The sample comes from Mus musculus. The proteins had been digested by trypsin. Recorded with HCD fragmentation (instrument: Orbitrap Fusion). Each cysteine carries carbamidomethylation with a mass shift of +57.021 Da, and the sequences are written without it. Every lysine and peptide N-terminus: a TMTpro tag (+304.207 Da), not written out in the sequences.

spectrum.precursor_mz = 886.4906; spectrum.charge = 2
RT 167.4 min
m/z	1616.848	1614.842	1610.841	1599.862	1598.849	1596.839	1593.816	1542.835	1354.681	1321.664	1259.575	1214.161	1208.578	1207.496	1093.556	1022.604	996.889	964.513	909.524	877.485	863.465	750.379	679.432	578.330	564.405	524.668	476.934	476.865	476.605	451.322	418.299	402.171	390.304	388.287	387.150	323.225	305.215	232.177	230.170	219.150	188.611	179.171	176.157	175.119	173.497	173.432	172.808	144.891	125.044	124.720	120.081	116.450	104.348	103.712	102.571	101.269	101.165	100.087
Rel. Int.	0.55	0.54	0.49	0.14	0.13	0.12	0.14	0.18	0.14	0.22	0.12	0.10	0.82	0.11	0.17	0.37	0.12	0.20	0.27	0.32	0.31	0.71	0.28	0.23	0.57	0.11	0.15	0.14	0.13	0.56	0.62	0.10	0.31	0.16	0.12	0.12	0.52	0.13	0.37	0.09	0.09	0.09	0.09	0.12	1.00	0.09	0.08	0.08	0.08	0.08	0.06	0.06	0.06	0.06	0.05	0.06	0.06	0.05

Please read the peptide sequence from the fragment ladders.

In neutral form, the 2+ precursor at m/z 886.4906 has a mass of 1770.967 Da.

For the y series, read from the C-terminus and start from water plus a proton (19.018):
y1 451.322: +432.304 = K(+304.21)
y2 564.405: +113.083 = L/I
y3 679.432: +115.027 = D
y5 909.524: +230.092 = possibly E + T, or M + V
y6 1022.604: +113.080 = L/I
y? 1354.681: +332.077 = a gap (residues unknown)
The gap from the last y ion to the whole peptide (MH+) is 417.29, which corresponds to L/I with the terminal +304.21

b series, reading in from the N-terminus, initial value a proton (1.007):
b1 418.299: +417.292 = L/I with the terminal +304.21
b2 578.330: +160.031 = C(+57.02)
b4 750.379: +172.049 = possibly D + G
b5 863.465: +113.086 = L/I
b6 964.513: +101.048 = T
b7 1093.556: +129.043 = E
b8 1208.578: +115.022 = D
b9 1321.664: +113.086 = L/I
From: last b ion; to: whole peptide (MH+ - H2O); difference: 432.30 = K(+304.21)

Partial sequence: LC<172.049>LTEDLK. L stands for leucine or isoleucine, which have the same mass.

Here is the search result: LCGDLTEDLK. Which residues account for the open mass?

The gap of 172.049 is GD, calculated 172.048.
The whole peptide comes to 1770.968 Da, against 1770.967 measured.

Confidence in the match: firm, 99%
Marked peaks:
cleaved tag: 305.215
a1: 390.304
b1: 418.299
y1: 451.322
y2: 564.405
b2: 578.330
y3: 679.432
b4: 750.379
b5: 863.465
prec-H2O++: 877.485
y5: 909.524
b6: 964.513
y6: 1022.604
b7: 1093.556
b8: 1208.578
b9: 1321.664
y9: 1354.681